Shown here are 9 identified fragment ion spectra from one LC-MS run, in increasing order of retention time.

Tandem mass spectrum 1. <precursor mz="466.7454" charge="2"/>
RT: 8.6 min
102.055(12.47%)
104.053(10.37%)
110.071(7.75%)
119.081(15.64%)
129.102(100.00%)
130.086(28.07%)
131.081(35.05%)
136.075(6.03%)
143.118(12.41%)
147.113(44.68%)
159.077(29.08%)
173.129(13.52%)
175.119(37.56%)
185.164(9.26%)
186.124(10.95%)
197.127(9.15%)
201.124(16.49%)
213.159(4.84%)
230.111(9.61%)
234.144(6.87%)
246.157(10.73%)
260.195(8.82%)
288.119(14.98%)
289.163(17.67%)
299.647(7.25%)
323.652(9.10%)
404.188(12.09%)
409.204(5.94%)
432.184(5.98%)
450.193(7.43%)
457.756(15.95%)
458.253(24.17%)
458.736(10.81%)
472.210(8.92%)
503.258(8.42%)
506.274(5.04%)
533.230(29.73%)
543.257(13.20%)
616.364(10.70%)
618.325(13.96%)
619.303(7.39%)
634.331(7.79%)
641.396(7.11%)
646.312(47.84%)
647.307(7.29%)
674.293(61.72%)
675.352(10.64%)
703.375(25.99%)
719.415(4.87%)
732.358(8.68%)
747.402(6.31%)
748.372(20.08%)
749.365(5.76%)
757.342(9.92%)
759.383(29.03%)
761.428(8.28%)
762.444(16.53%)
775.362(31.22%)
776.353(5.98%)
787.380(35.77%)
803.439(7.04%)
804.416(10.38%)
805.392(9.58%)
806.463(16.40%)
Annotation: {"y1": 175.119, "b2": 230.111, "y2": 246.157, "y5": 503.258, "y7": 703.375}
Top candidate: TQSLAADAR - 90%
Molecular formula: C37H65N13O15
Error: +4.2 ppm
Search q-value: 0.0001
Taxon: Cellulophaga lytica
Order taken from the database: T1-Q2, S3-L4, A5-D7

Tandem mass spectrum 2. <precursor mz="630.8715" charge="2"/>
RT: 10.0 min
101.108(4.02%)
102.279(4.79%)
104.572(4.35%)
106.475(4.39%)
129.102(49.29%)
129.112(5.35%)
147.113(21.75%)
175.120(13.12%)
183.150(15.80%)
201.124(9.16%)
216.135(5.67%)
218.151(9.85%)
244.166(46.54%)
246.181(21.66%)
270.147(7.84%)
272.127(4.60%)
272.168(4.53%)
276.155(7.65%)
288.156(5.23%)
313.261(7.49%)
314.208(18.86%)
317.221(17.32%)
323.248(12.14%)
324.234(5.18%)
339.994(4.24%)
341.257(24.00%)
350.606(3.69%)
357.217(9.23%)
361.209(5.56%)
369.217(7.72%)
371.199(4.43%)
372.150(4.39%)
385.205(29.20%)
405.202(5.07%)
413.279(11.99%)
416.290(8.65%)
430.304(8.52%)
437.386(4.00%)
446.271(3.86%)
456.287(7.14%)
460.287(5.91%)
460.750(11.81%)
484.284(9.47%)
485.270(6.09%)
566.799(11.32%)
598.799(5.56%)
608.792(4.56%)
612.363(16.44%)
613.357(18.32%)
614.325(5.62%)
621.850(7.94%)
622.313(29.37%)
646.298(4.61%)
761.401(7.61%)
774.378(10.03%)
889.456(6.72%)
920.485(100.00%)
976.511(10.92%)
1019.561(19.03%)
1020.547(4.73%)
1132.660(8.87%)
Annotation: {"a1": 101.108, "y1-H2O": 129.102, "y1": 147.113, "a3": 313.261, "b3-H2O": 323.248, "b3-NH3": 324.234, "b3": 341.257, "y4": 460.287, "y8 2+": 460.750, "y8": 920.485, "y9": 1019.561}
Top candidate: KLVPYAENAKK - 90%
Molecular formula: C58H97N15O16
Error: +3.7 ppm
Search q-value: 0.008
Taxon: Cellulophaga lytica
Order taken from the database: K1-L2, P4-E7, N8-K10

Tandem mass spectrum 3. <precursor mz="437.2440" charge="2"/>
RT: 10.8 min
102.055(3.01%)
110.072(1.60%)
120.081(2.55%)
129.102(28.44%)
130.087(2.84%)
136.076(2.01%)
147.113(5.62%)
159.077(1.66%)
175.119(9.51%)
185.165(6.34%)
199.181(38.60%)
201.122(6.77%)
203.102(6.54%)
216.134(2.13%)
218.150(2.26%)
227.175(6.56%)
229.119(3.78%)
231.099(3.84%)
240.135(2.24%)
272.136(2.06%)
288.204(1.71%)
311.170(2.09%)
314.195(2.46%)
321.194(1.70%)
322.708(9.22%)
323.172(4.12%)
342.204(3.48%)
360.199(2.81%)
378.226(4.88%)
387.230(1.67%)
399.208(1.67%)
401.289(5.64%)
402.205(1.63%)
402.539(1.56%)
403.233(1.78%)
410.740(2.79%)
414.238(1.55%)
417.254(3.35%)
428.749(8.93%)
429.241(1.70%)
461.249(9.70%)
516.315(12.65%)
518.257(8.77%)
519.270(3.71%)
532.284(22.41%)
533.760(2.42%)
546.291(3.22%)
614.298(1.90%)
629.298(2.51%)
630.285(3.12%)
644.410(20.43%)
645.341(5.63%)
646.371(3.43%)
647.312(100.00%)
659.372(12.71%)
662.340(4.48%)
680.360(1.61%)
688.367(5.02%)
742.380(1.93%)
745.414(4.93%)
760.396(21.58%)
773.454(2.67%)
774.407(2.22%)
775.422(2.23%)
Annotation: {"y1": 175.119, "a2": 199.181, "int. ID-CO": 201.122, "b2": 227.175, "int. ID": 229.119, "y2-NH3": 272.136, "b3": 342.204, "y3": 360.199, "y4": 461.249, "y5": 532.284, "y6-H2O": 629.298, "y6-NH3": 630.285, "y6": 647.312, "y7-H2O": 742.380, "y7": 760.396}
Top candidate: IIDATANR - 99%
Molecular formula: C36H64N12O13
Error: +2.1 ppm
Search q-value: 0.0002
Taxon: Cellulophaga lytica
Order taken from the database: A6-N7

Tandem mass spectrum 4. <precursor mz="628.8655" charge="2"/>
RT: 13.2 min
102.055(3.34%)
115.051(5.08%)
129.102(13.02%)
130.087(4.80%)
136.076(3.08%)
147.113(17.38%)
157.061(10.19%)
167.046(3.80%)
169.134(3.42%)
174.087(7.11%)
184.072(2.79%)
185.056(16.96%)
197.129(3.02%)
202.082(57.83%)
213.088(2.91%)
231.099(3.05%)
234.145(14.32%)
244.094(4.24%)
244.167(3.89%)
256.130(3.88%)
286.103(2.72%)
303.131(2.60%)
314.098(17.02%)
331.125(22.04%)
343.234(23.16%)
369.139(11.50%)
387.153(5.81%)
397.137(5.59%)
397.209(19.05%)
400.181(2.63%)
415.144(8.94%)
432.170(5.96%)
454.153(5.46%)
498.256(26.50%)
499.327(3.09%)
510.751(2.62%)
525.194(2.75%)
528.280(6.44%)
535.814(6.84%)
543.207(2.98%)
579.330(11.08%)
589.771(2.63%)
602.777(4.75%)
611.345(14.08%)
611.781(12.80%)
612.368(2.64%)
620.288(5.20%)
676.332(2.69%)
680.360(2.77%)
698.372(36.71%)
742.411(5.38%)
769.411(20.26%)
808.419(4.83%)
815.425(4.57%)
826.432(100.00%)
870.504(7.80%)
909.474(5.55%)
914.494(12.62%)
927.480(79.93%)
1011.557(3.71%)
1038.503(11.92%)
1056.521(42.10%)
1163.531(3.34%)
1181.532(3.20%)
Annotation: {"y1-H2O": 129.102, "y1-NH3": 130.087, "y1": 147.113, "b3-H2O": 256.130, "y3": 343.234, "y5": 499.327, "y10 2+": 535.814, "y11 2+": 579.330, "y7": 742.411, "b8": 815.425, "y8": 870.504, "b9": 914.494, "b10": 1011.557}
Top candidate: VSSLKQDGVPVK - 90%
Molecular formula: C55H97N15O18
Error: +2.3 ppm
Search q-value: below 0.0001
Taxon: Cellulophaga lytica
Order taken from the database: S3-L4, Q6-D7
Probable second peptide in the scan: SNETGASLTYSK (2+, m/z 629.30): b2 202.082, y2 234.145, b3 331.125, y3 397.209, b4 432.170, y4 498.256, y6 698.372, y7 769.411, y8 826.432, y9 927.480, y10 1056.521

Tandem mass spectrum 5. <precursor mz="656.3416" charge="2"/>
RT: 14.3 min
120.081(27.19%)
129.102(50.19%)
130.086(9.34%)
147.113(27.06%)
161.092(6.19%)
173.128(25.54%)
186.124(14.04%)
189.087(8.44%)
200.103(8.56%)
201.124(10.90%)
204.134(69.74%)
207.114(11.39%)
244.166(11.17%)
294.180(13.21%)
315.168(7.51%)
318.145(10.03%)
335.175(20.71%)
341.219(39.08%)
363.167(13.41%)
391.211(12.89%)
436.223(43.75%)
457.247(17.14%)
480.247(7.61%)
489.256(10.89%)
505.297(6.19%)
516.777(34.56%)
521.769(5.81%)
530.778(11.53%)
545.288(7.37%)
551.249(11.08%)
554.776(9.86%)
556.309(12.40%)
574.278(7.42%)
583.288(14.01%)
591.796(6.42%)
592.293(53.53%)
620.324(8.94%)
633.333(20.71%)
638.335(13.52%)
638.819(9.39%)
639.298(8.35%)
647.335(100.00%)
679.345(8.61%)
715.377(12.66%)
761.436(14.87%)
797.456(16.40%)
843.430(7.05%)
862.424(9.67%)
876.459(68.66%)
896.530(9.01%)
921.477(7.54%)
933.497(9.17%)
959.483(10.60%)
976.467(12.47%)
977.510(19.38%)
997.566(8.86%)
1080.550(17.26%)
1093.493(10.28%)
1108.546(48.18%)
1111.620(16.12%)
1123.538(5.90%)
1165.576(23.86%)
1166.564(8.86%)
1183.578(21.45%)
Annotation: {"imm. F": 120.081, "y1-H2O": 129.102, "y1-NH3": 130.086, "y1": 147.113, "y2-H2O": 186.124, "y2": 204.134, "a2": 207.114, "y3-NH3": 318.145, "y3": 335.175, "b3": 391.211, "y4": 436.223, "b8-H2O 2+": 480.247, "b8 2+": 489.256, "y9-NH3 2+": 530.778, "y5": 551.249, "b9 2+": 554.776, "b10-H2O 2+": 574.278, "b10 2+": 583.288, "b5": 633.333, "p-H2O 2+": 647.335, "y6": 679.345, "b6": 761.436, "b7": 876.459, "y8": 921.477, "b8": 977.510, "a9": 1080.550, "b9": 1108.546, "b10": 1165.576}
Top candidate: SFRIEKDTMGK - 99%
Molecular formula: C56H94N16O18S
Error: +2.6 ppm
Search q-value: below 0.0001
Taxon: Cellulophaga lytica
Order taken from the database: S1-R3, I4-E5
Probable second peptide in the scan: TSFNNQDKTGLS (2+, m/z 656.31): b2 189.087, y5 505.297, y6 620.324, y8 862.424, y9 976.467, b10 1093.493, y10 1123.538

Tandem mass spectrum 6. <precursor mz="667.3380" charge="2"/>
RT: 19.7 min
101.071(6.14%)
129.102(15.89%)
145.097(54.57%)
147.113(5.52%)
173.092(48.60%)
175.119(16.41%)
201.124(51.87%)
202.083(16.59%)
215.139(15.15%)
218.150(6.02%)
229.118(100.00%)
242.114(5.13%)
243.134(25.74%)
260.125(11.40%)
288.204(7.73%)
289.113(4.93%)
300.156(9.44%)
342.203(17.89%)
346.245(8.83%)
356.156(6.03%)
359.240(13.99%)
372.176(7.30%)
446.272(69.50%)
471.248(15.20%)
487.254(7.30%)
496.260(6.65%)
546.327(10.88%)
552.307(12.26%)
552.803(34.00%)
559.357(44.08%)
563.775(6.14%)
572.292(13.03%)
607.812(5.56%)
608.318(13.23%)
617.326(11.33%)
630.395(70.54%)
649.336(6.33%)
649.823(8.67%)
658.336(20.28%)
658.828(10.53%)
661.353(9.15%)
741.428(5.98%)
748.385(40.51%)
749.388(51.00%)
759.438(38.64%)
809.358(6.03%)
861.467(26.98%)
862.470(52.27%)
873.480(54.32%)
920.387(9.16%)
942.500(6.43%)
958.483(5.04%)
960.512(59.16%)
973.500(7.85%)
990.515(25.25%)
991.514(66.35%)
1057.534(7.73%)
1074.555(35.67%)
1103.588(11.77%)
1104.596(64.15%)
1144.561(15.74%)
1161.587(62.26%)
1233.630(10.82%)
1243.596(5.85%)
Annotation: {"a2": 145.097, "b2": 173.092, "y1": 175.119, "int. IS": 201.124, "int. SN": 202.083, "b3-H2O": 242.114, "b3": 260.125, "y2": 288.204, "int. SNS": 289.113, "b4-H2O": 356.156, "y3": 359.240, "y4": 446.272, "y5": 559.357, "y11-H2O 2+": 572.292, "y12-H2O 2+": 607.812, "y6": 630.395, "p-H2O 2+": 658.336, "p-NH3 2+": 658.828, "y7-H2O": 741.428, "y7": 759.438, "y8": 873.480, "y9-H2O": 942.500, "y9": 960.512, "y10-NH3": 1057.534, "y10": 1074.555, "y11-NH3": 1144.561, "y11": 1161.587}
Top candidate: TASNSNEAISALR - 99%
Molecular formula: C53H92N18O22
Error: -1.4 ppm
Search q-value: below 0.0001
Taxon: Cellulophaga lytica
Order taken from the database: T1-A2

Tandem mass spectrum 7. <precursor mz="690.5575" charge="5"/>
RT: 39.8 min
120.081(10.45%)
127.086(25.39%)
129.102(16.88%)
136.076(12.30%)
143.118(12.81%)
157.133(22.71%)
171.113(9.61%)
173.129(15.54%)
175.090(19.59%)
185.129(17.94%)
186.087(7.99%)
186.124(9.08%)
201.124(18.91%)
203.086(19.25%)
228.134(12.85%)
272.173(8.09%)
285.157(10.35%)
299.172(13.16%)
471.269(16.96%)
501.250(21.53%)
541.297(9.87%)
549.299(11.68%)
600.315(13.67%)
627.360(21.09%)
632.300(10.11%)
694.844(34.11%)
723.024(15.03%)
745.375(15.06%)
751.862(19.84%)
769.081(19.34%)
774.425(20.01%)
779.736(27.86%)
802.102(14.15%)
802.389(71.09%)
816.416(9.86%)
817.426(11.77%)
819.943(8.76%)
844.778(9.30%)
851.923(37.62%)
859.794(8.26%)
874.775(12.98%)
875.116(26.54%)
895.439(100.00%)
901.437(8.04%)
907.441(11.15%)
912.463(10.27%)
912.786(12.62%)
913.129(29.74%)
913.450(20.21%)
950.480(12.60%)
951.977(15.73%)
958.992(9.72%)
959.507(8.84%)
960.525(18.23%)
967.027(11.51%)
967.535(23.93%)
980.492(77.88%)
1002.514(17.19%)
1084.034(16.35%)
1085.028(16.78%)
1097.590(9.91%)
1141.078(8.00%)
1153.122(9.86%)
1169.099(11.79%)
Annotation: {"imm. F": 120.081, "imm. Y": 136.076, "a2": 175.090, "b2": 203.086, "int. GVA": 228.134, "y2": 272.173, "int. NAV": 285.157, "int. INA": 299.172, "y4": 471.269, "b5": 501.250, "y10 2+": 549.299, "b6": 600.315, "y6": 627.360, "y18 3+": 723.024, "y7": 774.425, "y20 3+": 779.736, "y21 3+": 817.426, "y14 2+": 819.943, "y23 3+": 874.775, "y23 3+ M+1": 875.116, "y24 3+": 912.786, "y25 3+": 950.480, "y16 2+": 958.992, "y9": 960.525, "y17 2+": 1002.514, "y18 2+": 1084.034, "y10": 1097.590, "y20 2+": 1169.099}
Top candidate: AMINAVLNGDLGLYSYDKYHIHSVFGVAQPR - 99%
Molecular formula: C157H238N42O44S
Error: +3.3 ppm
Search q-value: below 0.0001
Taxon: Cellulophaga lytica
Order taken from the database: A1-M2, I3-A5, G9-D10, G12-L13, Y16-D17, K18-I21, S23-V24, G26-V27, A28-Q29, P30-R31

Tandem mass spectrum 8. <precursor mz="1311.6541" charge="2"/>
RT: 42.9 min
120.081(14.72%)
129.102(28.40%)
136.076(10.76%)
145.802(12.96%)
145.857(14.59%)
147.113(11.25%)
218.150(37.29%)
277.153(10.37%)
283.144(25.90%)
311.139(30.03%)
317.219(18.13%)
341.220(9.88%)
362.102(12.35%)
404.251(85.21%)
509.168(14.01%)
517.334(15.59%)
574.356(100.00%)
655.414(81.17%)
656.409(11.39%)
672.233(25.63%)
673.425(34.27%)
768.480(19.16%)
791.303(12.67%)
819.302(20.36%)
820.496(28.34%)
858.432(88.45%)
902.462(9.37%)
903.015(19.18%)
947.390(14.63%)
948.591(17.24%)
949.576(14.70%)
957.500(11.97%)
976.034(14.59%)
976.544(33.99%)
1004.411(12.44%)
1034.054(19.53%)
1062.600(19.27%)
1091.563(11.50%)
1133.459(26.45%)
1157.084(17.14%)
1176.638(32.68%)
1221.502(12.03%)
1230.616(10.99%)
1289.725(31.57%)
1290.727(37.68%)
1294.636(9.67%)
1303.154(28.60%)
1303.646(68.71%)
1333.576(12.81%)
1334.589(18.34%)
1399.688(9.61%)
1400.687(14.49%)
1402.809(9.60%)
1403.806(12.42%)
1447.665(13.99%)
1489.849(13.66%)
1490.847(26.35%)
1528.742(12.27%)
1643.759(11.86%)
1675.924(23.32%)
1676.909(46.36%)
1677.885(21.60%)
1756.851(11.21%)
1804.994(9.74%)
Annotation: {"imm. F": 120.081, "y1-H2O": 129.102, "imm. Y": 136.076, "y1": 147.113, "y2": 218.150, "a2": 283.144, "b2": 311.139, "y3": 317.219, "int. MDD": 362.102, "y4": 404.251, "int. FMDD": 509.168, "y5": 517.334, "y6": 574.356, "y7-H2O": 655.414, "b5": 672.233, "y7": 673.425, "a6": 791.303, "b6": 819.302, "y8": 820.496, "b7": 947.390, "y19 2+": 976.034, "b8": 1004.411, "y11": 1062.600, "b9": 1133.459, "y12": 1176.638, "y13": 1289.725, "y13 M+1": 1290.727, "b11": 1333.576, "b11 M+1": 1334.589, "y14": 1402.809, "y14 M+1": 1403.806, "y15": 1489.849}
Top candidate: YFMDDFKGESILNNGAFVGISVAK - 99%
Molecular formula: C120H180N28O36S
Error: +3.8 ppm
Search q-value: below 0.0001
Taxon: Cellulophaga lytica
Order taken from the database: Y1-F2, M3-D5, N14-A16
Probable second peptide in the scan: IINLSNLVIDGAGGNDVVPETENLR (2+, m/z 1311.70): b3 341.220, y7 858.432, y8 957.500, y13 1399.688

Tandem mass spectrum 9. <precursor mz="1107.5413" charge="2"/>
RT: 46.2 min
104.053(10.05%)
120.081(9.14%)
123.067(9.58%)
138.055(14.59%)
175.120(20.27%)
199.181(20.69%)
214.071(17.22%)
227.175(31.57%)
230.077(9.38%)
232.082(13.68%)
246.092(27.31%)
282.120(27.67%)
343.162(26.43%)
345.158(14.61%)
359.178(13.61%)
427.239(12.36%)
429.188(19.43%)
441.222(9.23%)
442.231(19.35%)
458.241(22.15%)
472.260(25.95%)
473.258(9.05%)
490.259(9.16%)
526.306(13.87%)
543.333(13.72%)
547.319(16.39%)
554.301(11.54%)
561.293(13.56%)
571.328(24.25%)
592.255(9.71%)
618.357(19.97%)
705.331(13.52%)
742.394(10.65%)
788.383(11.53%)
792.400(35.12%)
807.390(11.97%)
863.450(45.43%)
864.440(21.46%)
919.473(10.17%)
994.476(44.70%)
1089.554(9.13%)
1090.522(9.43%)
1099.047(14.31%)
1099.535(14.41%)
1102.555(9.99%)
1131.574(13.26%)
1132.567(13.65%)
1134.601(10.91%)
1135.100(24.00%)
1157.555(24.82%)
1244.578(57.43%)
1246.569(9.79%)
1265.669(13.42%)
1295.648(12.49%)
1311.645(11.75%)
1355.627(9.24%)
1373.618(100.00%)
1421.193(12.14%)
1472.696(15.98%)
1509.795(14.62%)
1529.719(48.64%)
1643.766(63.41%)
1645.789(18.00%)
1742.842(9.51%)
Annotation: {"imm. M": 104.053, "y1": 175.120, "a2": 199.181, "b2": 227.175, "int. MN": 246.092, "int. MNV": 345.158, "int. LMN": 359.178, "int. LMNV": 458.241, "b4": 472.260, "a5": 543.333, "y5": 547.319, "b5-NH3": 554.301, "b5": 571.328, "y6": 618.357, "b7": 742.394, "y7": 792.400, "y8": 863.450, "y9": 994.476, "p-NH3 2+": 1099.047, "y10": 1157.555, "y11": 1244.578, "y12-H2O": 1355.627, "y12": 1373.618, "y13": 1472.696, "y14": 1529.719, "y15": 1643.766, "y16": 1742.842}
Top candidate: LLMNVNGVESYMAC[+71.0371]ATSAIR - 90%
Taxon: Cellulophaga lytica

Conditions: Organisms in this study: Cellulophaga lytica and Pseudosulfitobacter pseudonitzschiae. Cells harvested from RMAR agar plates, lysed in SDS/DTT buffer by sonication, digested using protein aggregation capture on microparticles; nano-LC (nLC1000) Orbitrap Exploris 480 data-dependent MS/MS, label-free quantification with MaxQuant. Experimental condition: material: cells from agar colonies; medium: RMAR agar (1.2% agar). Proteins were cut into peptides with trypsin. Fragmentation by HCD; spectra measured on Orbitrap Exploris 480.